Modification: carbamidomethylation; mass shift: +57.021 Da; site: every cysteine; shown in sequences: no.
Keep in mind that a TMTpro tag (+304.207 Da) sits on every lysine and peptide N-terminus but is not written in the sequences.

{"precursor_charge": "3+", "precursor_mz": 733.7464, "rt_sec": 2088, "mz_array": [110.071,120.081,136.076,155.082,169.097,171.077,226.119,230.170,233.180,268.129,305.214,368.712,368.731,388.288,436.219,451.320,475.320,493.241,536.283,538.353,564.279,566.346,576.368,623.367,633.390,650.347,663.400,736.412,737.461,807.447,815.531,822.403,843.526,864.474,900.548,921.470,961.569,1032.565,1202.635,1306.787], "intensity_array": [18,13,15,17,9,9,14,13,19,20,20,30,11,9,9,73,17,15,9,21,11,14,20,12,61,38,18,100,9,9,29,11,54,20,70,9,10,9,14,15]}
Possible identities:
1) GLTGPIGPP[Oxidation]GPAGAP[Oxidation]GDK | 0.70
2) other | 0.30
Precursor neutral mass: 2198.217 Da
What each peak is: int. GP (155.082); int. PA (169.097); int. P[Oxidation]G (171.077); int. GPA (226.119); int. GPP[Oxidation] (268.129); intact tag (305.214); y4 2+ (368.712); int. PP[Oxidation]GPA (436.219); y1 (451.320); b2 (475.320); int. PP[Oxidation]GPAG (493.241); y2 (566.346); b3 (576.368); y3 (623.367); b4 (633.390); y11 2+ (650.347); y4 (736.412); y5 (807.447); a6 (815.531); b6 (843.526); y6 (864.474); b7 (900.548); y8 (1032.565); y10 (1202.635)

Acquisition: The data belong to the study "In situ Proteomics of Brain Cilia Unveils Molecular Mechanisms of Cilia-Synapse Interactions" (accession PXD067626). Sample origin: Mus musculus. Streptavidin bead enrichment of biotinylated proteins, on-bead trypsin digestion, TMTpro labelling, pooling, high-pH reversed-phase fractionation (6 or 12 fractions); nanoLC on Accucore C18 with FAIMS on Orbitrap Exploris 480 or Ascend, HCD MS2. Sample conditions: extract: streptavidin-enriched biotinylated proteins; fraction: fraction 5. For digestion, trypsin was used. Fragmentation type: HCD.